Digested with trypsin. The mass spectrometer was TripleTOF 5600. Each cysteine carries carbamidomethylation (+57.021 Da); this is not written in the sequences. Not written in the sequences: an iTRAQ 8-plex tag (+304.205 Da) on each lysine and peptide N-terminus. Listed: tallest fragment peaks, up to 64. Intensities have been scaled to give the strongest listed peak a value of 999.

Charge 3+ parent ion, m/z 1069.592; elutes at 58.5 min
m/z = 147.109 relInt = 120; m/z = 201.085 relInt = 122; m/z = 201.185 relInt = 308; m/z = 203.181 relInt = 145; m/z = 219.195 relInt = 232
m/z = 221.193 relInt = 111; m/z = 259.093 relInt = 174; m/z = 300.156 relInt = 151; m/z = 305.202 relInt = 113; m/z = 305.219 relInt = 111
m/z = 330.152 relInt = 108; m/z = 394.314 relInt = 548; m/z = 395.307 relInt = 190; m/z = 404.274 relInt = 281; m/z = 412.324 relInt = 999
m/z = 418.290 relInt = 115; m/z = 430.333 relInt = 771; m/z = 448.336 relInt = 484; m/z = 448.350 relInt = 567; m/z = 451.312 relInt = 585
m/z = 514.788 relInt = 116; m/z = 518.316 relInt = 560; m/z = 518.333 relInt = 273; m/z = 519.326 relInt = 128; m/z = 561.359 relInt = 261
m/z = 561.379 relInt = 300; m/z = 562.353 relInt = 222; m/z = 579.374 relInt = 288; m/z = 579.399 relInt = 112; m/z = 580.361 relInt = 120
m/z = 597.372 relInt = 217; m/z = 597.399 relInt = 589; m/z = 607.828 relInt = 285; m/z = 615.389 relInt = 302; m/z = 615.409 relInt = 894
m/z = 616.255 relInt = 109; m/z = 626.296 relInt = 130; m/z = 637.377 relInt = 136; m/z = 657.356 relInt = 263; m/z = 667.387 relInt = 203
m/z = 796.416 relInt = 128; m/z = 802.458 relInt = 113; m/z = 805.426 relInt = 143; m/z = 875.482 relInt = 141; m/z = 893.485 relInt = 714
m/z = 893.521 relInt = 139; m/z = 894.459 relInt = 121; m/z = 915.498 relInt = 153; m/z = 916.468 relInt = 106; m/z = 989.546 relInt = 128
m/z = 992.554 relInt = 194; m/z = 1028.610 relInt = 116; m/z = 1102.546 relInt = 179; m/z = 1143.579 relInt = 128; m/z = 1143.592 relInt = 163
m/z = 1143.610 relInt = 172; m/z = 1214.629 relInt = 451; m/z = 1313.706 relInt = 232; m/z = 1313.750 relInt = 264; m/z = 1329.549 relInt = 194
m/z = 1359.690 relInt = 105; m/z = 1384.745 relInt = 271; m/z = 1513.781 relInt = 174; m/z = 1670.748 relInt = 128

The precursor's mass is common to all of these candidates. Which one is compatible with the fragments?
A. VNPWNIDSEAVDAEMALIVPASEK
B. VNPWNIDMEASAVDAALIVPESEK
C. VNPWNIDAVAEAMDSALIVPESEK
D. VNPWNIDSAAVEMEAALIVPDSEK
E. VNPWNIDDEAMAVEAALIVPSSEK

It's C: VNPWNIDAVAEAMDSALIVPESEK. The b and y ions that match come to 8 for A, 9 for B, 13 for C, 7 for D and 7 for E.

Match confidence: 99%
Fragment matches:
451.312 → y1
580.361 → y2
667.387 → y3
796.416 → y4
893.485 → y5
992.554 → y6
404.274 → b1
518.316 → b2
915.498 → b5
1143.610 → b7
1214.629 → b8
1313.706 → b9
1384.745 → b10
1513.781 → b11
562.353 → y2-18
875.482 → y5-18
597.372 → b3-18
300.156 → int IDA